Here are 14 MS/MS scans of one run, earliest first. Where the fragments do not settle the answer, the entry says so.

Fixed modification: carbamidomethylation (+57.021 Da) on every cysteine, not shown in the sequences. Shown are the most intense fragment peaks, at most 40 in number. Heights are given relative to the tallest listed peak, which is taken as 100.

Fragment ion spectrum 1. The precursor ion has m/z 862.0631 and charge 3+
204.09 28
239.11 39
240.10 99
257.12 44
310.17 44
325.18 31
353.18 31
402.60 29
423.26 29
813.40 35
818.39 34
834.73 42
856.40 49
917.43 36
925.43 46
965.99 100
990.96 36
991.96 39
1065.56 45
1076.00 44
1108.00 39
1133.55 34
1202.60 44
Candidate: QQLSM(+15.99)MQEQVM(+31.99)HSDAQIQIYK (30%); QQLSM(+15.99)M(+31.99)QEQVMHSDAQIQIYK (5%)
Positional isomers that this scan does not fully resolve.
Observed mass: 2583.167 Da
Peak labels (first sequence): y2 at 310.17, y3 at 423.26, y9 at 1065.56, y10 at 1202.60, y15^2 at 925.43, y16^2 at 990.96, y18^2 at 1108.00, b2 at 257.12, b2-H2O at 239.11, b2-NH3 at 240.10, b3-NH3 at 353.18, p-NH3^3 at 856.40

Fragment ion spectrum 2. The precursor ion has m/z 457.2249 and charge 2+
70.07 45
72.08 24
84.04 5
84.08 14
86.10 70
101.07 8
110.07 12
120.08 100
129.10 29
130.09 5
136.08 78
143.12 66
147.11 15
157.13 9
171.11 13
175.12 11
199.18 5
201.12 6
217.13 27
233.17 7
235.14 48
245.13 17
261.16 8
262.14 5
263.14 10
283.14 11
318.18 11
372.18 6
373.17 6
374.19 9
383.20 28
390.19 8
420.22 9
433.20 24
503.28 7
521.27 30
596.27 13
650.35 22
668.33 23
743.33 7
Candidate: GIFYN(+0.98)GNK (85%)
Formula: C42H60N10O13
Share of listed intensity explained: 53%
Observed mass: 912.435 Da
Order taken from the database: G1-I2
Peak labels: y1 at 147.11, y2 at 261.16, y4 at 433.20, y6 at 743.33, b2 at 171.11, b3 at 318.18, b5 at 596.27, y1-H2O at 129.10, y1-NH3 at 130.09, a2 at 143.12, immonium K-NH3 at 84.08, immonium L/I at 86.10, immonium F at 120.08, immonium Y at 136.08

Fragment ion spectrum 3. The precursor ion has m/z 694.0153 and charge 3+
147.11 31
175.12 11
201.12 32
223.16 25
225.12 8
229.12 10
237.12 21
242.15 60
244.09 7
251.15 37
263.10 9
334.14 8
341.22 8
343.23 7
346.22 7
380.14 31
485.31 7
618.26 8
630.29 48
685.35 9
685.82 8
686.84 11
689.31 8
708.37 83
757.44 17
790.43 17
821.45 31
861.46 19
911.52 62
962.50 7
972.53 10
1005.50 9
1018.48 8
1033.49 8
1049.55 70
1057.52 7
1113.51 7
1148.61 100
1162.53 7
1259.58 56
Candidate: HLLTQDLPEDW(+31.99)DKNPVK (35%)
Observed mass: 2079.024 Da
Peak labels: y1 at 147.11, y3 at 343.23, y8 at 1033.49, y9 at 1162.53, y10 at 1259.58, y10^2 at 630.29, y11^2 at 686.84, b2 at 251.15, b6 at 708.37, b7 at 821.45, b3-H2O at 346.22, a2 at 223.16

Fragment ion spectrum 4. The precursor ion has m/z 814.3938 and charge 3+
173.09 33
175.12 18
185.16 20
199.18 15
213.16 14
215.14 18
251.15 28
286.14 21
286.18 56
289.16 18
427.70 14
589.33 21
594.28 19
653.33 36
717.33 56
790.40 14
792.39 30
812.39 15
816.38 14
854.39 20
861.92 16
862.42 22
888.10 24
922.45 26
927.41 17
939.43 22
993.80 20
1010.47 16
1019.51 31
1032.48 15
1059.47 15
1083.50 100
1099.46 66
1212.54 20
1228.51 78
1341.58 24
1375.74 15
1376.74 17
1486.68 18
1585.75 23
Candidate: DREGLEATDSLVAEVHPSPNM(+15.99)R with an M+2 precursor (80%)
Observed mass: 2440.160 Da (M+2 peak)
Peak labels: y1 at 175.12, y6 at 717.33, y7 at 854.39, y7^2 at 427.70, b5^2 at 286.14, b11^2 at 594.28, b14 at 1486.68, b15 at 1585.75, b16^2 at 861.92, y6-CH4SO at 653.33, p-CH4SO^3 at 792.39, b16^2 isotope at 862.42

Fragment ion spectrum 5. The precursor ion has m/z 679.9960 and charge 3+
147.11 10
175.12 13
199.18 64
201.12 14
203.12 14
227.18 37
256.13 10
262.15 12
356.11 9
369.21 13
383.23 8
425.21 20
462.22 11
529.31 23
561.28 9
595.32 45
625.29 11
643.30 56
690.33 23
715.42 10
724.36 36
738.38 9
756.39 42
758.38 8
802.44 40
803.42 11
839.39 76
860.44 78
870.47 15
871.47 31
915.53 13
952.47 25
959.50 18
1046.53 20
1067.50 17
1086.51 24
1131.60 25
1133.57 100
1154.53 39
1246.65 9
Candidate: N(+0.98)GSKPSAIQSDIDEGLYSR (90%)
Formula: C85H136N24O34
Share of listed intensity explained: 43%
Observed mass: 2036.966 Da
Order taken from the database: N1-A7, G15-L16
Peak labels: y1 at 175.12, y2 at 262.15, y3 at 425.21, y5 at 595.32, y6 at 724.36, y7 at 839.39, y8 at 952.47, y9 at 1067.50, y10 at 1154.53, b7 at 643.30, b8 at 756.39, b11 at 1086.51, b7-H2O at 625.29, b8-H2O at 738.38, internal PSA at 256.13, internal PSAI at 369.21

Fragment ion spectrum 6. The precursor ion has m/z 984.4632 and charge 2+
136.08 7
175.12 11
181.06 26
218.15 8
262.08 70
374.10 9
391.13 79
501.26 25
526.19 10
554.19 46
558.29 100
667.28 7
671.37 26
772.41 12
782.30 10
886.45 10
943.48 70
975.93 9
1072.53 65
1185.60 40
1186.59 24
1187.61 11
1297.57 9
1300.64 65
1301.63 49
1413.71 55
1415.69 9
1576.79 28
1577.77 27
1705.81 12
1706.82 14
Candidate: NM(+15.99)EYLDLEGNTLGPDAAK with an M+1 precursor (99%)
Formula: C83H131N21O32S
Share of listed intensity explained: 82%
Observed mass: 1966.912 Da (M+1 peak)
Order taken from the database: N1-M2, P14-A16, A17-K18
Peak labels: y2 at 218.15, y5 at 501.26, y6 at 558.29, y7 at 671.37, y8 at 772.41, y9 at 886.45, y10 at 943.48, y11 at 1072.53, y12 at 1185.60, y13 at 1300.64, y14 at 1413.71, y15 at 1576.79, y16 at 1705.81, b2 at 262.08, b3 at 391.13, b4 at 554.19, b5 at 667.28, b6 at 782.30, b3-NH3 at 374.10, a4 at 526.19, immonium Y at 136.08, y16 isotope at 1706.82

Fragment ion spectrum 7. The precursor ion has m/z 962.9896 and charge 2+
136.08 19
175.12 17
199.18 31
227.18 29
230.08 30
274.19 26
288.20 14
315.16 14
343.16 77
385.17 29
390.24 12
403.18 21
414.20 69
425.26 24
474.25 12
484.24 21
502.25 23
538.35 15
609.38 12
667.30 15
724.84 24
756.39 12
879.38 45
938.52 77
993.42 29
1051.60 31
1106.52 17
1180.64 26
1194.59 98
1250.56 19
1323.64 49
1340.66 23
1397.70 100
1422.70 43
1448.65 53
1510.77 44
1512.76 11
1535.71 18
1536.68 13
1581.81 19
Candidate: NDLALGCEIGNSAALHLR with an M+1 precursor (99%)
Formula: C80H134N26O27S
Share of listed intensity explained: 51%
Observed mass: 1923.965 Da (M+1 peak)
Order taken from the database: N1-D2, G10-A13
Peak labels: y1 at 175.12, y2 at 288.20, y3 at 425.26, y4 at 538.35, y5 at 609.38, y9 at 938.52, y10 at 1051.60, y11 at 1180.64, y12 at 1340.66, y13 at 1397.70, y14 at 1510.77, y15 at 1581.81, b2 at 230.08, b3 at 343.16, b4 at 414.20, y12-NH3 at 1323.64, a3 at 315.16

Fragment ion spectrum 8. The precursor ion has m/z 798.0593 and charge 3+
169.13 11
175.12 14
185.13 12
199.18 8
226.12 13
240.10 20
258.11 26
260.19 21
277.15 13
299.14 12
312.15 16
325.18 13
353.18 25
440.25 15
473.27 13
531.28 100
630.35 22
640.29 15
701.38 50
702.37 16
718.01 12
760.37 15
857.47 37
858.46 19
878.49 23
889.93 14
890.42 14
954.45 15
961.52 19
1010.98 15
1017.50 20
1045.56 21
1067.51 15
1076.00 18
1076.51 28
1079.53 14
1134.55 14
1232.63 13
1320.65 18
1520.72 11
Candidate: EQILECVAESGVDETKVEDIK with an M+1 precursor (90%)
Formula: C100H167N25O40S
Share of listed intensity explained: 25%
Observed mass: 2391.156 Da (M+1 peak)
Order taken from the database: E1-Q2, C6-V7, A8-S10, G11-D13, E14-D19, I20-K21
Peak labels: y2 at 260.19, y8 at 961.52, y11 at 1232.63, y14^2 at 760.37, y16^2 at 889.93, y17^2 at 954.45, y18^2 at 1010.98, y19^2 at 1067.51, b2 at 258.11, b2-H2O at 240.10, b3-H2O at 353.18

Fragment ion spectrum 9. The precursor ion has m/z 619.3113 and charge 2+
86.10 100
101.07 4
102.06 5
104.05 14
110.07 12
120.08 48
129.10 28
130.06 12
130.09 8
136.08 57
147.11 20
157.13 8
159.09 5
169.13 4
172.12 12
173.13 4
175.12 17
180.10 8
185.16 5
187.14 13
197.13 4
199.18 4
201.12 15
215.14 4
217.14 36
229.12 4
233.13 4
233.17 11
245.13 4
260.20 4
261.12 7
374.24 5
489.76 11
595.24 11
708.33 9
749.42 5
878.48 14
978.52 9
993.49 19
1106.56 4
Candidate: MLDEFEVNLK (99%)
Formula: C55H88N12O18S
Share of listed intensity explained: 56%
Observed mass: 1236.608 Da
Peptide ends: one end was not made by the enzyme
Order taken from the database: D3-E4, F5-V7
Peak labels: y1 at 147.11, y2 at 260.20, y3 at 374.24, y6 at 749.42, y8 at 993.49, y9 at 1106.56, b2 at 245.13, y1-H2O at 129.10, y1-NH3 at 130.09, a2 at 217.14, internal LD-CO at 201.12, internal LD at 229.12, immonium L/I at 86.10, immonium E at 102.06, immonium M at 104.05, immonium F at 120.08

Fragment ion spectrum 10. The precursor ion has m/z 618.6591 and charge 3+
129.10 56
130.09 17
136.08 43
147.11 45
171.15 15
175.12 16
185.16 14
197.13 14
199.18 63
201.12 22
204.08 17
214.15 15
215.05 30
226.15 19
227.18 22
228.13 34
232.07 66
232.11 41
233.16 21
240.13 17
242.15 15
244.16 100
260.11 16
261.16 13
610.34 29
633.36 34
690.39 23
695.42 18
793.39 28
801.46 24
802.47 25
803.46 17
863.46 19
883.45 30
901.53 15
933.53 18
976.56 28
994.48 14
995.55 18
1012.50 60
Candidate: ACVQLNSFSFDKVIPK with an M+1 precursor (85%)
Formula: C84H133N21O24S
Share of listed intensity explained: 30%
Observed mass: 1852.955 Da (M+1 peak)
Order taken from the database: A1-C2, V3-F8, S9-I14
Peak labels: y1 at 147.11, y2 at 244.16, y8 at 933.53, b2 at 232.07, y1-H2O at 129.10, y1-NH3 at 130.09, y2-H2O at 226.15, a2 at 204.08

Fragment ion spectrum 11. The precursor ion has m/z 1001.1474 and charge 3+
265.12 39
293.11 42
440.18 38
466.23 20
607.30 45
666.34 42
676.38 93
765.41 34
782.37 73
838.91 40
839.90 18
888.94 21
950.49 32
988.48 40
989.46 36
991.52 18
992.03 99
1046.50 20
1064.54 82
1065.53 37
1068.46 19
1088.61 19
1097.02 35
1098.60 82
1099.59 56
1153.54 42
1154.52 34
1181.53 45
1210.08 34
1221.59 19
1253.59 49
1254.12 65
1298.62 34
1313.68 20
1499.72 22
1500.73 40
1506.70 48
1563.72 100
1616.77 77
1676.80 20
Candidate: TTAGYSLNTDAEVIGPLDLAQM(+15.99)DSCGKR with an M+2 precursor (90%)
Formula: C124H203N35O47S2
Share of listed intensity explained: 37%
Observed mass: 3000.420 Da (M+2 peak)
Order taken from the database: T1-Y5, N8-D10, A11-V13, P16-D18, A20-D23, S24-R28
Peak labels: y5 at 607.30, y9 at 1068.46, y10 at 1181.53, y13 at 1506.70, y14 at 1563.72, y14^2 at 782.37, y15 at 1676.80, y15^2 at 838.91, y18^2 at 988.48, y21^2 at 1153.54, y22^2 at 1210.08, y23^2 at 1253.59, y14-CH4SO at 1499.72, y23-CH4SO^2 at 1221.59, y14-CH4SO isotope at 1500.73

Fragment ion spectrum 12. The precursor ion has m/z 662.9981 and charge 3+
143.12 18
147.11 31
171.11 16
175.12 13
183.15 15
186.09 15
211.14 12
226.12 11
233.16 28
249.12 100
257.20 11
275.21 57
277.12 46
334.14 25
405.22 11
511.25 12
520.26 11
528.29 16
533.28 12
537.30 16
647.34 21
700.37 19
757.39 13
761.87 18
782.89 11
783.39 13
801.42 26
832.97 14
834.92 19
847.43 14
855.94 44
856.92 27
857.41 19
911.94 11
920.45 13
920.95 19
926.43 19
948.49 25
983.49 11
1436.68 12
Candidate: FEGVEVDKLFTYFDKK + a sodium ion in place of a proton (+21.982 Da) (site open) (90%)
Observed mass: 1985.972 Da
Peak labels: y1 at 147.11, y2 at 275.21, y4 at 537.30, y5 at 700.37, y6 at 801.42, y7 at 948.49, y14^2 at 855.94, y15^2 at 920.45, b2 at 277.12, b3 at 334.14, b8 at 926.43, b9^2 at 520.26, b15^2 at 920.95, y2-H2O at 257.20, y14-NH3^2 at 847.43, b9-H2O^2 at 511.25, b15-H2O^2 at 911.94, a2 at 249.12

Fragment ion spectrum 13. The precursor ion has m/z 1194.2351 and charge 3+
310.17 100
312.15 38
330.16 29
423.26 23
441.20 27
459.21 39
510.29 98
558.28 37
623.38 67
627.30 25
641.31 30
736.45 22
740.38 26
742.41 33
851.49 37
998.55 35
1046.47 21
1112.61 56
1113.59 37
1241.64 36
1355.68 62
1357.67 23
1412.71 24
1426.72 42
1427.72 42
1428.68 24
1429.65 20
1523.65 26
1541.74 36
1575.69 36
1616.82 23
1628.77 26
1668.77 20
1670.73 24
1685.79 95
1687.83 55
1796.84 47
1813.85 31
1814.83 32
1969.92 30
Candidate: ESLEVSIQCLESAYGVQGSDANENFDILSIYK with an M+2 precursor (98%)
Formula: C155H240N38O57S
Share of listed intensity explained: 78%
Observed mass: 3579.683 Da (M+2 peak)
Order taken from the database: E1-L3, S6-C9, L10-Y14, G15-V16, Y31-K32
Peak labels: y2 at 310.17, y3 at 423.26, y4 at 510.29, y5 at 623.38, y6 at 736.45, y7 at 851.49, y8 at 998.55, y9 at 1112.61, y10 at 1241.64, y11 at 1355.68, y12 at 1426.72, y13 at 1541.74, y14 at 1628.77, y15 at 1685.79, y16 at 1813.85, y18 at 1969.92, b3 at 330.16, b4 at 459.21, b5 at 558.28, b9 at 1046.47, y15-NH3 at 1668.77, y16-NH3 at 1796.84, b3-H2O at 312.15, b4-H2O at 441.20, b6-H2O at 627.30, b7-H2O at 740.38, b13-H2O at 1428.68, b13-NH3 at 1429.65, y12 isotope at 1427.72

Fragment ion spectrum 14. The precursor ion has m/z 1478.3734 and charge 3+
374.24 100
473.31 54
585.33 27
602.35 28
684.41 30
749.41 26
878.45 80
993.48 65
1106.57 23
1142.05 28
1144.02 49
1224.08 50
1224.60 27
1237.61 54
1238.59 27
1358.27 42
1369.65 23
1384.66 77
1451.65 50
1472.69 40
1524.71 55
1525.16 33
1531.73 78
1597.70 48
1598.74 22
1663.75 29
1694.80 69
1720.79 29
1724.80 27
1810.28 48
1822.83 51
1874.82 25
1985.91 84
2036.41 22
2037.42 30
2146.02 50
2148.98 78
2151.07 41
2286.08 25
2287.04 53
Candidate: VFLGPAVEGDKYDDYSYLLHYYQYFFMLDEFEVNLK with an M+2 precursor (65%); VFLGPAVEGDKYDDYSYLLHYYQ(+0.98)YFFMLDEFEVNLK with an M+1 precursor (25%)
Deamidation and a 13C precursor both add about 1 Da.
Observed mass: 4432.098 Da (M+2 peak)
Peak labels (first sequence): y3 at 374.24, y4 at 473.31, y5 at 602.35, y6 at 749.41, y7 at 878.45, y8 at 993.48, y9 at 1106.57, y10 at 1237.61, y11 at 1384.66, y12 at 1531.73, y13 at 1694.80, y14 at 1822.83, y15 at 1985.91, y16 at 2148.98, y17 at 2286.08, y33^2 at 2036.41, b6 at 585.33, b7 at 684.41, b19 at 2146.02, b20^2 at 1142.05

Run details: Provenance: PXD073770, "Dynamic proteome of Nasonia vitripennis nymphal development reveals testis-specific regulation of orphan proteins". Species: Nasonia vitripennis. Enzymatic digestion was performed using trypsin. Recorded on Q Exactive HF.